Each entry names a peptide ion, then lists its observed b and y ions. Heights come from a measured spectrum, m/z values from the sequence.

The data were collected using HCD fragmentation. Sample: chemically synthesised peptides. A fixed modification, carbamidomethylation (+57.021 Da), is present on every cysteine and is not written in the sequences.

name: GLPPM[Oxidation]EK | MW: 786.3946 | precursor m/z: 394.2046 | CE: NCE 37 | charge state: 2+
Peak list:
147.113=253 [y1]
171.113=184 [b2]
276.155=172 [y2]
309.152=402 [y5++]
423.191=184 [y3]
520.244=999 [y4]
617.296=494 [y5]
//

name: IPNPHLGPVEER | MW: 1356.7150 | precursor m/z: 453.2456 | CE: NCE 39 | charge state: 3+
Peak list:
175.119=310 [y1]
211.144=30 [b2]
304.162=340 [y2]
315.166=90 [y5++]
325.187=10 [b3]
433.204=120 [y3]
468.749=250 [y8++]
517.275=110 [y9++]
532.273=130 [y4]
559.299=30 [b5]
629.325=280 [y5]
686.347=999 [y6]
799.431=749 [y7]
936.490=160 [y8]
1033.542=170 [y9]
//

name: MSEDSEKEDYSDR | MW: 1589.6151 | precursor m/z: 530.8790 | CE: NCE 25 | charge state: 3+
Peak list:
175.119=20 [y1]
219.080=80 [b2]
377.178=20 [y3]
456.707=10 [y7++]
526.198=10 [b9++]
540.241=40 [y4]
564.744=70 [y9++]
622.257=140 [y10++]
655.268=30 [y5]
686.779=350 [y11++]
730.295=999 [y12++]
784.311=30 [y6]
912.406=10 [y7]
//

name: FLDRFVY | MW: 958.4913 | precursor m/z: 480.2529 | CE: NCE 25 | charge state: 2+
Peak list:
261.160=160 [b2]
376.187=80 [b3]
584.319=170 [y4]
699.346=999 [y5]
812.430=150 [y6]
//

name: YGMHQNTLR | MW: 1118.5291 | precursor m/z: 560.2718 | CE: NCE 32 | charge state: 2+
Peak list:
175.119=200 [y1]
221.092=140 [b2]
288.203=50 [y2]
384.709=999 [y6++]
389.251=70 [y3]
450.229=230 [y7++]
478.740=500 [y8++]
489.191=110 [b4]
503.294=290 [y4]
617.250=60 [b5]
631.352=709 [y5]
731.293=20 [b6]
768.411=460 [y6]
832.341=40 [b7]
899.452=90 [y7]
945.425=20 [b8]
956.473=100 [y8]
//

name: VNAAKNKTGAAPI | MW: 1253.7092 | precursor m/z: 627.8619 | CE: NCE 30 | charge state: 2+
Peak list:
214.119=140 [b2]
229.155=999 [y2]
285.156=150 [b3]
300.192=80 [y3]
356.193=50 [b4]
513.788=50 [b11++]
521.306=70 [y11++]
562.315=40 [b12++]
578.328=90 [y12++]
771.436=40 [y8]
899.531=80 [y9]
955.532=90 [b10]
970.568=50 [y10]
1026.569=400 [b11]
//

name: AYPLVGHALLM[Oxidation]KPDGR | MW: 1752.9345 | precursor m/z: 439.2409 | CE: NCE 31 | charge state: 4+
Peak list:
175.119=150 [y1]
222.614=160 [y4++]
232.140=749 [y2]
235.108=210 [b2]
347.167=200 [y3]
360.179=30 [y6++]
385.210=80 [y10+++]
404.217=110 [y11+++]
405.219=20 [b8++]
416.721=110 [y7++]
437.240=180 [y12+++]
437.581=70 [b12+++]
444.220=999 [y4]
473.263=90 [y8++]
474.934=70 [y13+++]
507.285=210 [y14+++]
508.274=40 [b14+++]
508.781=120 [y9++]
572.315=160 [y5]
577.311=130 [y10++]
605.822=260 [y11++]
655.356=470 [y12++]
655.868=170 [b12++]
711.898=110 [y13++]
719.350=110 [y6]
738.393=30 [b7]
832.435=90 [y7]
945.519=80 [y8]
1016.556=70 [y9]
//

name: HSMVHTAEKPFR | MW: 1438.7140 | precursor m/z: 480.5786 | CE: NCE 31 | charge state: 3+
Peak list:
175.119=454 [y1]
210.124=45 [y3++]
225.098=409 [b2]
274.171=45 [y4++]
296.637=772 [b5++]
322.187=45 [y2]
347.160=477 [b6++]
356.139=159 [b3]
382.679=114 [b7++]
419.240=999 [y3]
424.735=431 [y7++]
447.200=159 [b8++]
455.207=726 [b4]
493.264=431 [y8++]
511.248=114 [b9++]
542.799=159 [y9++]
547.335=568 [y4]
592.266=250 [b5]
608.319=227 [y10++]
633.308=45 [b11++]
651.835=885 [y11++]
676.378=726 [y5]
693.314=45 [b6]
747.415=818 [y6]
764.351=45 [b7]
848.462=659 [y7]
893.393=68 [b8]
985.521=114 [y8]
//

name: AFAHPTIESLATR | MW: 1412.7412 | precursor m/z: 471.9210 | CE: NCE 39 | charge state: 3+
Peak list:
175.119=739 [y1]
219.113=100 [b2]
230.648=20 [y4++]
276.167=260 [y2]
290.150=30 [b3]
313.158=30 [b6++]
347.204=999 [y3]
427.209=480 [b4]
460.288=330 [y4]
494.277=20 [y9++]
524.262=50 [b5]
547.320=759 [y5]
598.325=10 [y11++]
625.309=190 [b6]
676.362=310 [y6]
738.393=70 [b7]
789.446=60 [y7]
867.436=40 [b8]
890.494=40 [y8]
954.468=20 [b9]
987.547=280 [y9]
//

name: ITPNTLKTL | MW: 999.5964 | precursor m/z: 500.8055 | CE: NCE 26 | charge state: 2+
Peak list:
132.102=10 [y1]
215.139=200 [b2]
233.150=30 [y2]
361.245=20 [y3]
384.734=100 [b7++]
393.740=999 [y7++]
426.235=30 [b4]
435.258=10 [b8++]
444.263=80 [y8++]
474.329=10 [y4]
575.376=30 [y5]
689.419=30 [y6]
768.461=20 [b7]
786.472=310 [y7]
887.520=20 [y8]
//

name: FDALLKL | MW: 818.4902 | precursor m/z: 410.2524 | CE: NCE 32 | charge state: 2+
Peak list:
132.102=160 [y1]
260.197=999 [y2]
263.103=679 [b2]
334.140=350 [b3]
373.281=320 [y3]
447.224=50 [b4]
486.365=120 [y4]
557.402=310 [y5]
672.429=270 [y6]
//

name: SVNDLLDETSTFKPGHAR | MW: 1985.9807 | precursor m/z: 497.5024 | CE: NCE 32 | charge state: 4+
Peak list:
175.119=80 [y1]
187.108=260 [b2]
192.111=20 [y3++]
246.156=30 [y2]
269.148=50 [y5++]
301.151=30 [b3]
305.172=20 [y8+++]
333.196=80 [y6++]
334.182=30 [y9+++]
383.215=20 [y3]
406.730=50 [y7++]
416.178=170 [b4]
440.236=40 [y4]
457.254=170 [y8++]
500.770=360 [y9++]
529.262=100 [b5]
537.289=999 [y5]
551.294=360 [y10++]
615.815=210 [y11++]
642.346=20 [b6]
665.384=150 [y6]
673.328=619 [y12++]
729.870=380 [y13++]
757.373=30 [b7]
786.412=100 [y14++]
812.453=120 [y7]
843.926=20 [y15++]
913.500=70 [y8]
1000.532=50 [y9]
1101.580=20 [y10]
//

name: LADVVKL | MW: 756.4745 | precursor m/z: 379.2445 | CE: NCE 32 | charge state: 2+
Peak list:
132.102=50 [y1]
185.128=260 [b2]
260.197=999 [y2]
300.155=210 [b3]
359.265=260 [y3]
399.224=40 [b4]
458.334=90 [y4]
573.361=220 [y5]
626.387=30 [b6]
644.398=240 [y6]
//